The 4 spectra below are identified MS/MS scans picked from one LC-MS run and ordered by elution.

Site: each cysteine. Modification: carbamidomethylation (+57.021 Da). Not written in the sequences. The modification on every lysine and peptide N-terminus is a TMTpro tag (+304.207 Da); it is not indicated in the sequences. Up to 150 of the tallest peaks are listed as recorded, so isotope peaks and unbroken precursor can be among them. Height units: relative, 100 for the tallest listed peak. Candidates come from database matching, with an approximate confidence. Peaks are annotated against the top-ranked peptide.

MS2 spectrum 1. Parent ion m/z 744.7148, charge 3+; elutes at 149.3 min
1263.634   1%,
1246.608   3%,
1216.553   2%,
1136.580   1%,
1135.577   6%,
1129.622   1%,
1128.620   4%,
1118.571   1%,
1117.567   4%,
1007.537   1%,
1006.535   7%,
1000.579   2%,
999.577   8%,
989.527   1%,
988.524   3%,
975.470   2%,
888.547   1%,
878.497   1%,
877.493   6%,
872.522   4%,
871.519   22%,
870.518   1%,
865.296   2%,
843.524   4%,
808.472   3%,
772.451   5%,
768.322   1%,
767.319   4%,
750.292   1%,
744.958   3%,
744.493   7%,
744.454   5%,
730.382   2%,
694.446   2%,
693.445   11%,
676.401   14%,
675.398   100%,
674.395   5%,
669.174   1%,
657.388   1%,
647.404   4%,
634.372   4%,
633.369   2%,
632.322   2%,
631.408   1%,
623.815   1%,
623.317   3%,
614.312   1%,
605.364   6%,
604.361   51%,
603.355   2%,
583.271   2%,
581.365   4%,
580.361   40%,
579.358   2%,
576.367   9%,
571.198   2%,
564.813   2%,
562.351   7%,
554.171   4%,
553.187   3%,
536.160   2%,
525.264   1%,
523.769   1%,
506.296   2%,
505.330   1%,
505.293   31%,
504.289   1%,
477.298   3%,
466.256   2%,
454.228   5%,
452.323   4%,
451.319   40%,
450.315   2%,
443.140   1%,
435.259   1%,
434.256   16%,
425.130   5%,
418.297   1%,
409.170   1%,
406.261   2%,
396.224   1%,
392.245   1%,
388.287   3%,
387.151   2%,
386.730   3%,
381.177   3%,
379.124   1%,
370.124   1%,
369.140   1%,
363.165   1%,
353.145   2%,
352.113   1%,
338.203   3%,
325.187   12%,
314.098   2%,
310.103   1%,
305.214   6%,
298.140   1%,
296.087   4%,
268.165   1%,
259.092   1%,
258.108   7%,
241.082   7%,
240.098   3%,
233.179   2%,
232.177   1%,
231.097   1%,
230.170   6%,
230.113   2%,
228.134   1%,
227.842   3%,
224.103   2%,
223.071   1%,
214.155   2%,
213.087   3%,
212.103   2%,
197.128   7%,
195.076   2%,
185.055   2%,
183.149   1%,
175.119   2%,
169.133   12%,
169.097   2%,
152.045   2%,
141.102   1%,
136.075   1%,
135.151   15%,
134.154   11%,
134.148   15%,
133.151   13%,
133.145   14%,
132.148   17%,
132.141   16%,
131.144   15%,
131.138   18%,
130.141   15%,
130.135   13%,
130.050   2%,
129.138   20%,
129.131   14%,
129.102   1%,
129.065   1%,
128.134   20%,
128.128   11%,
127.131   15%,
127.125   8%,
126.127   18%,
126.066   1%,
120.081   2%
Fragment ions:
m/z 451.319: y1 +K
m/z 580.361: y2 +E
m/z 693.445: y3 +L
m/z 808.472: y4 +D
m/z 975.470: y5 +S[+79.9663]
m/z 434.256: b1 +E
m/z 505.293: b2 +A
m/z 604.361: b3 +V
m/z 675.398: b4 +A
m/z 772.451: b5 +P
m/z 871.519: b6 +V
m/z 999.577: b7 +Q
m/z 1128.620: b8 +E
m/z 562.351: y2-H2O
m/z 396.224: y4-NH3++
m/z 877.493: y5-H3PO4
m/z 1006.535: y6-H3PO4
m/z 1135.577: y7-H3PO4
m/z 1263.634: y8-H3PO4
m/z 632.322: y8-H3PO4++
m/z 730.382: y10-H3PO4++
m/z 657.388: b4-H2O
m/z 406.261: a1
m/z 477.298: a2
m/z 576.367: a3
m/z 647.404: a4
m/z 744.454: a5
m/z 843.524: a6
m/z 141.102: internal-AP-CO
m/z 169.097: internal-AP
m/z 169.133: internal-PV-CO
m/z 197.128: internal-PV
m/z 228.134: internal-VQ
m/z 230.113: internal-QE-CO
m/z 231.097: internal-EE-CO
m/z 240.098: internal-QE-H2O
m/z 241.082: internal-EE-H2O
m/z 258.108: internal-QE
m/z 259.092: internal-EE
m/z 268.165: internal-VAP
m/z 325.187: internal-PVQ
m/z 369.140: internal-QEE-H2O
m/z 387.151: internal-QEE
m/z 454.228: internal-PVQE
m/z 583.271: internal-PVQEE
m/z 305.214: whole tag
m/z 126.127: reporter
m/z 127.125: reporter
m/z 127.131: reporter
m/z 128.128: reporter
m/z 128.134: reporter
m/z 129.131: reporter
m/z 129.138: reporter
m/z 130.135: reporter
m/z 130.141: reporter
m/z 131.138: reporter
m/z 131.144: reporter
m/z 132.141: reporter
m/z 132.148: reporter
m/z 133.145: reporter
m/z 133.151: reporter
m/z 134.148: reporter
m/z 134.154: reporter
m/z 135.151: reporter
m/z 435.259: b1 M+1
m/z 452.323: y1 M+1
m/z 506.296: b2 M+1
m/z 581.365: y2 M+1
m/z 605.364: b3 M+1
m/z 676.401: b4 M+1
m/z 694.446: y3 M+1
m/z 872.522: b6 M+1
m/z 878.497: y5-H3PO4 M+1
m/z 1000.579: b7 M+1
m/z 1007.537: y6-H3PO4 M+1
m/z 1129.622: b8 M+1
m/z 1136.580: y7-H3PO4 M+1
Peptide matches:
#1 EAVAPVQEES[+79.9663]DLEK (99%)
Share of listed intensity explained: 84%
From protein: Cytoplasmic dynein 1 intermediate chain 2 (DYNC1I2, Q13409)

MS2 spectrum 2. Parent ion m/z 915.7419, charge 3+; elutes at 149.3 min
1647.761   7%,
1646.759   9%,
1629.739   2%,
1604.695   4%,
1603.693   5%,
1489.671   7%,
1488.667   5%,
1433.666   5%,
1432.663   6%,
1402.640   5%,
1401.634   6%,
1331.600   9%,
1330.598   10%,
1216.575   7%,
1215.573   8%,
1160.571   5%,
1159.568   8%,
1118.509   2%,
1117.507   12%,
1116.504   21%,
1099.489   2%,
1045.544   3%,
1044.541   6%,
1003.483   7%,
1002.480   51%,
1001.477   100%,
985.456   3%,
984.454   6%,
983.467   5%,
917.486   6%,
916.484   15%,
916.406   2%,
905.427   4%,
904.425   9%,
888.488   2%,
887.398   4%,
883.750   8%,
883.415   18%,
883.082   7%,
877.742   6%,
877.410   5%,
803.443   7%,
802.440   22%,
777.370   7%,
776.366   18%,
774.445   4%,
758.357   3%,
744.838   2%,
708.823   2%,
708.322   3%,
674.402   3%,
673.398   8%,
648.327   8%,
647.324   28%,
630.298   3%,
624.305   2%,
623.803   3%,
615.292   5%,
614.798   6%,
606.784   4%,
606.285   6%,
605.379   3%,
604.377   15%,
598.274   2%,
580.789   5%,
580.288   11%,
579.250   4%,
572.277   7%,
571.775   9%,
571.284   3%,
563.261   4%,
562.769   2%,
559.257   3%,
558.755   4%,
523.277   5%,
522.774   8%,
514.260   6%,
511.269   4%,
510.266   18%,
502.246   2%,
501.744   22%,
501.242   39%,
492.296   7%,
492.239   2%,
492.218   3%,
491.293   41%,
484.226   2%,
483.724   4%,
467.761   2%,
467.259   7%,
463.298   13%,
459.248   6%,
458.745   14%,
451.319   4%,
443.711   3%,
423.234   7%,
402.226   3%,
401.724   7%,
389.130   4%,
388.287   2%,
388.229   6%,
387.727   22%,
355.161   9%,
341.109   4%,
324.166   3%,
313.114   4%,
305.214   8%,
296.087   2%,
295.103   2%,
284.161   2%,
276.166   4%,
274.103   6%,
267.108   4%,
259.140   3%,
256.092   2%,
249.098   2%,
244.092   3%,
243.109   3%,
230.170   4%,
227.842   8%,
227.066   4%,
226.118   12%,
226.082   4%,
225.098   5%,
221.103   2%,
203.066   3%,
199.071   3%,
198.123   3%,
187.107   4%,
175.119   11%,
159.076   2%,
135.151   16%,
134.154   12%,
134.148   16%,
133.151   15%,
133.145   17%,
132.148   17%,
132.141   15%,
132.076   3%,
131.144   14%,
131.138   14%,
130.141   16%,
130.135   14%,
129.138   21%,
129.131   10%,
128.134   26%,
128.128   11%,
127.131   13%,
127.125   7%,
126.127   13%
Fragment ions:
m/z 175.119: y1 +R
m/z 276.166: y2 +T
m/z 423.234: y3 +F
m/z 510.266: y4 +S
m/z 647.324: y5 +H
m/z 324.166: y5++
m/z 776.366: y6 +E
m/z 904.425: y7 +Q
m/z 1001.477: y8 +P
m/z 501.242: y8++
m/z 1116.504: y9 +D
m/z 558.755: y9++
m/z 1215.573: y10 +V
m/z 1330.598: y11 +D
m/z 1401.634: y12 +A
m/z 1488.667: y13 +S
m/z 744.838: y13++
m/z 1603.693: y14 +D
m/z 491.293: b1 +W
m/z 604.377: b2 +I
m/z 259.140: y2-NH3
m/z 630.298: y5-NH3
m/z 758.357: y6-H2O
m/z 887.398: y7-NH3
m/z 443.711: y7-H2O++
m/z 983.467: y8-H2O
m/z 984.454: y8-NH3
m/z 492.239: y8-H2O++
m/z 673.398: b3-H3PO4
m/z 802.440: b4-H3PO4
m/z 1044.541: b6-H3PO4
m/z 1159.568: b7-H3PO4
m/z 1432.663: b10-H3PO4
m/z 1646.759: b12-H3PO4
m/z 463.298: a1
m/z 883.082: parent-H3PO4+++
m/z 159.076: internal-SA
m/z 198.123: internal-PQ-CO
m/z 203.066: internal-DS
m/z 225.098: internal-HS
m/z 226.082: internal-EN-H2O
m/z 226.118: internal-PQ
m/z 243.109: internal-NQ
m/z 244.092: internal-EN
m/z 249.098: internal-EH-H2O
m/z 256.092: internal-DSA-H2O
m/z 267.108: internal-EH
m/z 274.103: internal-DSA
m/z 355.161: internal-PQE
m/z 389.130: internal-DSAD
m/z 492.218: internal-PQEH
m/z 579.250: internal-PQEHS
m/z 305.214: whole tag
m/z 126.127: reporter
m/z 127.125: reporter
m/z 127.131: reporter
m/z 128.128: reporter
m/z 128.134: reporter
m/z 129.131: reporter
m/z 129.138: reporter
m/z 130.135: reporter
m/z 130.141: reporter
m/z 131.138: reporter
m/z 131.144: reporter
m/z 132.141: reporter
m/z 132.148: reporter
m/z 133.145: reporter
m/z 133.151: reporter
m/z 134.148: reporter
m/z 134.154: reporter
m/z 135.151: reporter
m/z 492.296: b1 M+1
m/z 501.744: y8++ M+1
m/z 502.246: y8++ M+2
m/z 511.269: y4 M+1
m/z 559.257: y9++ M+1
m/z 605.379: b2 M+1
m/z 648.327: y5 M+1
m/z 674.402: b3-H3PO4 M+1
m/z 777.370: y6 M+1
m/z 803.443: b4-H3PO4 M+1
m/z 883.415: parent-H3PO4+++ M+1
m/z 883.750: parent-H3PO4+++ M+2
m/z 905.427: y7 M+1
m/z 985.456: y8-NH3 M+1
m/z 1002.480: y8 M+1
m/z 1003.483: y8 M+2
m/z 1045.544: b6-H3PO4 M+1
m/z 1117.507: y9 M+1
m/z 1118.509: y9 M+2
m/z 1160.571: b7-H3PO4 M+1
m/z 1216.575: y10 M+1
m/z 1331.600: y11 M+1
m/z 1402.640: y12 M+1
m/z 1433.666: b10-H3PO4 M+1
m/z 1489.671: y13 M+1
m/z 1604.695: y14 M+1
m/z 1647.761: b12-H3PO4 M+1
Peptide matches:
#1 WIS[+79.9663]ENQDSADVDPQEHSFTR (99%)
Share of listed intensity explained: 80%
From protein: Probable E3 ubiquitin-protein ligase HERC1 (HERC1, Q15751)

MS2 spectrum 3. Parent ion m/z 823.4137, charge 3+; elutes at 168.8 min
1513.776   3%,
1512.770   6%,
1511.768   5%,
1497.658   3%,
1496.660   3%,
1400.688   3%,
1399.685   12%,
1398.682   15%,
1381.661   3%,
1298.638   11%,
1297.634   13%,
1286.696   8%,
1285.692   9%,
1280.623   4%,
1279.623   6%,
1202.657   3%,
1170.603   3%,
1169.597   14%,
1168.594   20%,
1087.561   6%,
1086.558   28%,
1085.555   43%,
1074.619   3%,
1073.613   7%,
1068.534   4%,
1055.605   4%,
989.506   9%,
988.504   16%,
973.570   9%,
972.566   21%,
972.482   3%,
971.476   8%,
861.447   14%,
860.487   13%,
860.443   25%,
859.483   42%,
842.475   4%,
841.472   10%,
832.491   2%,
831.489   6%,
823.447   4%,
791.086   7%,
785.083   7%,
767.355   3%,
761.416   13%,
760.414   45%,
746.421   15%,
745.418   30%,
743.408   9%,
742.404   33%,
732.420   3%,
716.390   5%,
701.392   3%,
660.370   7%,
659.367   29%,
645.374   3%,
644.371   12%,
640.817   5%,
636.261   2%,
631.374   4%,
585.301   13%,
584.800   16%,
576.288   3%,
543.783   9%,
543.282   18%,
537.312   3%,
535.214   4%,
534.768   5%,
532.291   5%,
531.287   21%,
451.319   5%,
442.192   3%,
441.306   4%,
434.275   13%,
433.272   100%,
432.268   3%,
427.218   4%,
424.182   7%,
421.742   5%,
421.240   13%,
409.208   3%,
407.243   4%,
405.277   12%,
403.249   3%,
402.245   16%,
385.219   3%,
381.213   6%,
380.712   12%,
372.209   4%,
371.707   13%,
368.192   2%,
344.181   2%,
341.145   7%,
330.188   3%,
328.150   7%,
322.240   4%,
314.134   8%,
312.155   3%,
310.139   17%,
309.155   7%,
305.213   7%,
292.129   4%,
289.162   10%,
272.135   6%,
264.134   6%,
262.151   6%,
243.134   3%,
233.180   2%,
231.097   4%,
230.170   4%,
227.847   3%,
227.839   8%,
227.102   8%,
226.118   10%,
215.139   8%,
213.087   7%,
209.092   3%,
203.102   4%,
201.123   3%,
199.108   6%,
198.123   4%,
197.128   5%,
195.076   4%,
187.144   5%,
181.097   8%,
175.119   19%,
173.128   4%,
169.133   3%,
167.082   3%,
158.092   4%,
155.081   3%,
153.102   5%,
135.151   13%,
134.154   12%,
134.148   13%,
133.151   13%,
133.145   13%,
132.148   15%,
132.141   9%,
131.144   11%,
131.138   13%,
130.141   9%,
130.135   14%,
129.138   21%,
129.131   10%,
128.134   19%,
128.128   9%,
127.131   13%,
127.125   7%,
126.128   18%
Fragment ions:
m/z 175.119: y1 +R
m/z 289.162: y2 +N
m/z 402.245: y3 +L
m/z 531.287: y4 +E
m/z 644.371: y5 +I
m/z 745.418: y6 +T
m/z 860.443: y7 +D
m/z 988.504: y8 +Q
m/z 1085.555: y9 +P
m/z 543.282: y9++
m/z 1496.660: y12 +TET[+79.9663]
m/z 433.272: b1 +Q
m/z 659.367: b3 +PE
m/z 760.414: b4 +T
m/z 859.483: b5 +V
m/z 972.566: b6 +L
m/z 1073.613: b7 +T
m/z 1202.657: b8 +E
m/z 158.092: y1-NH3
m/z 272.135: y2-NH3
m/z 385.219: y3-NH3
m/z 971.476: y8-NH3
m/z 1068.534: y9-NH3
m/z 534.768: y9-NH3++
m/z 1168.594: y10-H3PO4
m/z 584.800: y10-H3PO4++
m/z 1297.634: y11-H3PO4
m/z 1398.682: y12-H3PO4
m/z 1511.768: y13-H3PO4
m/z 742.404: b4-H2O
m/z 841.472: b5-H2O
m/z 1055.605: b7-H2O
m/z 1285.692: b9-H3PO4
m/z 405.277: a1
m/z 631.374: a3
m/z 732.420: a4
m/z 831.489: a5
m/z 173.128: internal-TV-CO
m/z 187.144: internal-LT-CO
m/z 197.128: internal-LT-H2O
m/z 198.123: internal-PQ-CO
m/z 199.108: internal-PE-CO
m/z 201.123: internal-TV
m/z 203.102: internal-ET-CO
m/z 209.092: internal-PE-H2O
m/z 213.087: internal-ET-H2O
m/z 215.139: internal-LT
m/z 226.118: internal-PQ
m/z 227.102: internal-PE
m/z 231.097: internal-ET
m/z 243.134: internal-IE
m/z 310.139: internal-PET-H2O
m/z 328.150: internal-PET
m/z 341.145: internal-PQD
m/z 344.181: internal-LTE
m/z 427.218: internal-PETV
m/z 442.192: internal-PQDT
m/z 305.213: whole tag
m/z 126.128: reporter
m/z 127.125: reporter
m/z 127.131: reporter
m/z 128.128: reporter
m/z 128.134: reporter
m/z 129.131: reporter
m/z 129.138: reporter
m/z 130.135: reporter
m/z 130.141: reporter
m/z 131.138: reporter
m/z 131.144: reporter
m/z 132.141: reporter
m/z 132.148: reporter
m/z 133.145: reporter
m/z 133.151: reporter
m/z 134.148: reporter
m/z 134.154: reporter
m/z 135.151: reporter
m/z 403.249: y3 M+1
m/z 434.275: b1 M+1
m/z 532.291: y4 M+1
m/z 543.783: y9++ M+1
m/z 585.301: y10-H3PO4++ M+1
m/z 645.374: y5 M+1
m/z 660.370: b3 M+1
m/z 743.408: b4-H2O M+1
m/z 746.421: y6 M+1
m/z 761.416: b4 M+1
m/z 832.491: a5 M+1
m/z 842.475: b5-H2O M+1
m/z 860.487: b5 M+1
m/z 861.447: y7 M+1
m/z 972.482: y8-NH3 M+1
m/z 973.570: b6 M+1
m/z 989.506: y8 M+1
m/z 1074.619: b7 M+1
m/z 1086.558: y9 M+1
m/z 1087.561: y9 M+2
m/z 1169.597: y10-H3PO4 M+1
m/z 1170.603: y10-H3PO4 M+2
m/z 1286.696: b9-H3PO4 M+1
m/z 1298.638: y11-H3PO4 M+1
m/z 1399.685: y12-H3PO4 M+1
m/z 1400.688: y12-H3PO4 M+2
m/z 1497.658: y12 M+1
m/z 1512.770: y13-H3PO4 M+1
m/z 1513.776: y13-H3PO4 M+2
Peptide matches:
#1 QPETVLTET[+79.9663]PQDTIELNR (99%)
Share of listed intensity explained: 85%
From protein: Cell division cycle protein 27 homolog (CDC27, P30260)

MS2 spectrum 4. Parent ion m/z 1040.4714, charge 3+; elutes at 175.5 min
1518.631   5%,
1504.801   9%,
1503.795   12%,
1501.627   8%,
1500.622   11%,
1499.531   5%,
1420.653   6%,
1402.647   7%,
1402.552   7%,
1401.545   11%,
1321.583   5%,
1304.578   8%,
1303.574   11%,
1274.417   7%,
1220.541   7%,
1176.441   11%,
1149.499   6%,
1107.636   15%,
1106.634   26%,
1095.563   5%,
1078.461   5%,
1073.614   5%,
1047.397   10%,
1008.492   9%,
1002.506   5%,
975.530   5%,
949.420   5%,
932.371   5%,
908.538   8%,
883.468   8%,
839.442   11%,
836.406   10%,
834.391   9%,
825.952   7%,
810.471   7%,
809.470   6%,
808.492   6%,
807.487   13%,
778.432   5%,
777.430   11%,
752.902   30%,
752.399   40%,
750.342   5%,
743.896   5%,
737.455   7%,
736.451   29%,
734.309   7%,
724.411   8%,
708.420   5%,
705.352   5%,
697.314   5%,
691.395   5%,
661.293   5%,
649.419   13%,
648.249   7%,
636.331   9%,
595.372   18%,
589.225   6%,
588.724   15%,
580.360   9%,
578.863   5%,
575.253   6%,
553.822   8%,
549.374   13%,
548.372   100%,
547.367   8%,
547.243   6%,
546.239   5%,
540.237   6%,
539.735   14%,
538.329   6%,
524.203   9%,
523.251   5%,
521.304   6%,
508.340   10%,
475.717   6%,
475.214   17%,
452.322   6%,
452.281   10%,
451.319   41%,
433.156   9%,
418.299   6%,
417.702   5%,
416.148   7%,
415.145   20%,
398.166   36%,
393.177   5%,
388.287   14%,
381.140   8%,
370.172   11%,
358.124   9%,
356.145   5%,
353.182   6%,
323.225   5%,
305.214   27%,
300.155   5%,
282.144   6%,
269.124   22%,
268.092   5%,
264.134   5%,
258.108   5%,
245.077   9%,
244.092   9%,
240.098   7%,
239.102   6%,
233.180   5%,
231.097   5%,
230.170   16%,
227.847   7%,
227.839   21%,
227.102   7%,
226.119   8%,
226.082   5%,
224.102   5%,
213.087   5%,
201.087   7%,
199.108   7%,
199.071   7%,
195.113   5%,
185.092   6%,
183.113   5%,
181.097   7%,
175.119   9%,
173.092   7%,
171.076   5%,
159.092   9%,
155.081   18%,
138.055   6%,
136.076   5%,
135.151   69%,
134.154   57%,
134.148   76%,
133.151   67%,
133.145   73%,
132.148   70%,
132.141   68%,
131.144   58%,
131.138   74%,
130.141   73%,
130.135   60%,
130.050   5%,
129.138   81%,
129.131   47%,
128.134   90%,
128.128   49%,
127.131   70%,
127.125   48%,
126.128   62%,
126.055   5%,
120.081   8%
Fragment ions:
m/z 451.319: y1 +K
m/z 548.372: y2 +P
m/z 649.419: y3 +T
m/z 736.451: y4 +S
m/z 807.487: y5 +A
m/z 908.538: y6 +T
m/z 1106.634: y8 +PT
m/z 553.822: y8++
m/z 1503.795: y12
m/z 752.399: y12++
m/z 452.281: b1 +F
m/z 734.309: b3 +S[+79.9663]D
m/z 1274.417: b7
m/z 521.304: b2-H3PO4
m/z 636.331: b3-H3PO4
m/z 932.371: b5-H3PO4
m/z 1047.397: b6-H3PO4
m/z 1176.441: b7-H3PO4
m/z 1499.531: b10-H2O
m/z 1518.631: b11-H3PO4
m/z 269.124: internal-PGN
m/z 282.144: internal-PTT-H2O
m/z 300.155: internal-PTT
m/z 398.166: internal-PGNE
m/z 120.081: immonium F
m/z 305.214: whole tag
m/z 126.128: reporter
m/z 127.125: reporter
m/z 127.131: reporter
m/z 128.128: reporter
m/z 128.134: reporter
m/z 129.131: reporter
m/z 129.138: reporter
m/z 130.135: reporter
m/z 130.141: reporter
m/z 131.138: reporter
m/z 131.144: reporter
m/z 132.141: reporter
m/z 132.148: reporter
m/z 133.145: reporter
m/z 133.151: reporter
m/z 134.148: reporter
m/z 134.154: reporter
m/z 135.151: reporter
m/z 452.322: y1 M+1
m/z 549.374: y2 M+1
m/z 737.455: y4 M+1
m/z 752.902: y12++ M+1
m/z 808.492: y5 M+1
m/z 1107.636: y8 M+1
m/z 1504.801: y12 M+1
Peptide matches:
#1 FS[+79.9663]DS[+79.9663]EDEAATVPGNEPTTASTPK (99%)
Share of listed intensity explained: 70%
From protein: RNA exonuclease 1 homolog (REXO1, Q8N1G1)

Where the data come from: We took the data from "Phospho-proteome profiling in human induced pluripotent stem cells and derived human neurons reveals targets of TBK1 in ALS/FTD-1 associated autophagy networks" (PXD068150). Sampled organism(s): Homo sapiens. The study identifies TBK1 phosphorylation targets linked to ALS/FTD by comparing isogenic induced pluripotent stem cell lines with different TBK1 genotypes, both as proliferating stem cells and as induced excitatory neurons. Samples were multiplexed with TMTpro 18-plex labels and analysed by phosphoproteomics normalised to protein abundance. Experimental condition: method: TMTpro 18-plex, Orbitrap HCD MS2. The protease used was trypsin. For these spectra the fragmentation method was HCD.